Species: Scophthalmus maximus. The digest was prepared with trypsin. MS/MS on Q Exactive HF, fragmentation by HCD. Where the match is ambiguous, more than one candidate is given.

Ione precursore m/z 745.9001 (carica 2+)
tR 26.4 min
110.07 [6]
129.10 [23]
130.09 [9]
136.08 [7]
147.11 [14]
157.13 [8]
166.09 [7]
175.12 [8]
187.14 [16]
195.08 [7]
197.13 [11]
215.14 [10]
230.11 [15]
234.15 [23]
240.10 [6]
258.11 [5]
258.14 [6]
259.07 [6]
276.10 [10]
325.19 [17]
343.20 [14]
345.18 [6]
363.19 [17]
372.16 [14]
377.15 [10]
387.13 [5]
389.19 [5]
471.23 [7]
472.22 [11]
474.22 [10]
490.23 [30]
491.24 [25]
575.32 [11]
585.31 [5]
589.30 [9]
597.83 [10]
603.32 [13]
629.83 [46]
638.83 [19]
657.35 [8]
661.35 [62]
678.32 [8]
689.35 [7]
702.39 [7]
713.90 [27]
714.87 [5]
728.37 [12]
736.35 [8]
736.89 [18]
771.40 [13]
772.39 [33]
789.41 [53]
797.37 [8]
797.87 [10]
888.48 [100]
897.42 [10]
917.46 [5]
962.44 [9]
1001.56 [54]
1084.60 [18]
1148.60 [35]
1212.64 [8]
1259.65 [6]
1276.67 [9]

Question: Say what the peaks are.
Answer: y1 +K (147.11) | y2 +S (234.15) | y3 +E (363.19) | y4 +Q (491.24) | y6 +GL (661.35) | y7 +Q (789.41) | y8 +V (888.48) | y9 +I (1001.56) | y10 +M(ox) (1148.60) | y11 +Q (1276.67) | y11^2 (638.83) | y12^2 +T (689.35) | b2 +LT (215.14) | b3 +Q (343.20) | b4 +M(ox) (490.23) | b5 +I (603.32) | b6 +V (702.39) | y1-H2O (129.10) | y1-NH3 (130.09) | y3-H2O (345.18) | y4-NH3 (474.22) | y7-H2O (771.40) | y7-NH3 (772.39) | y10-CH4SO (1084.60) | y11-NH3 (1259.65) | y11-H2O^2 (629.83) | y12-CH4SO^2 (657.35) | b2-H2O (197.13) | b3-H2O (325.19) | b4-H2O (472.22) | b5-H2O (585.31) | a2 (187.14) | p-CH4SO^2 (713.90) | p-H2O^2 (736.89) | int(TQ) (230.11) | int(QE-H2O) (240.10) | int(QE) (258.11) | int(QM(ox)) (276.10) | int(TQM(ox)) (377.15) | int(QM(ox)I) (389.19)

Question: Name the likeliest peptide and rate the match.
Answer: LTQM(ox)IVQGLQESK [99%]